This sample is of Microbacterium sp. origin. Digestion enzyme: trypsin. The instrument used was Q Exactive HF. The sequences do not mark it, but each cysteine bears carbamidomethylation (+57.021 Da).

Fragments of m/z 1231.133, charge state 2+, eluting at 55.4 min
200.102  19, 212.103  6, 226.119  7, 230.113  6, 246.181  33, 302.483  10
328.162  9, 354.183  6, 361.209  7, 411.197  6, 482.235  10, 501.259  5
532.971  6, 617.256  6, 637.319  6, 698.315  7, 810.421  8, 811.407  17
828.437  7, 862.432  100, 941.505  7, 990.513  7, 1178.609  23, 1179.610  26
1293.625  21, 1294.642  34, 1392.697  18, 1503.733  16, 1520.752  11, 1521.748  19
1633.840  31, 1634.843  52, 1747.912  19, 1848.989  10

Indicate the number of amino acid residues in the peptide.
A total of 22 residues.

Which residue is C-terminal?
Lysine (K)

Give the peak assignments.
862.432,y7+
1634.843,y14+ isotope
246.181,y2+
1633.840,y14+
1179.610,y10+ isotope
1178.609,y10+
1293.625,y11+
1521.748,y13+ isotope
200.102,b2+
1392.697,y12+
1503.733,y13-NH3+
1520.752,y13+
482.235,b5-H2O+
328.162,b3+
810.421,b8-H2O+
361.209,y3+
990.513,y8+
941.505,b9+
698.315,b7-NH3+
226.119,internal PQ
637.319,y5+
230.113,internal QT
411.197,b4-H2O+
212.103,internal QT-H2O
617.256,internal PQFED

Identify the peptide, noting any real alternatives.
AQQTANTILQVDSTKPQFEDVK, 0.99

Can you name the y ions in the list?
y2, y3, y5, y7, y8, y10, y11, y12, y13 and y14.

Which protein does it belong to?
ABC transporter family substrate-binding protein (NMQ05_07820, A0ACD4BA27, Microbacterium maritypicum), residues 303 to 324; number of other genes with the same peptide: 2.

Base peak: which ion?
At m/z 862.432: y7+, corresponding to the last 7 residues (PQFEDVK), charge 1+.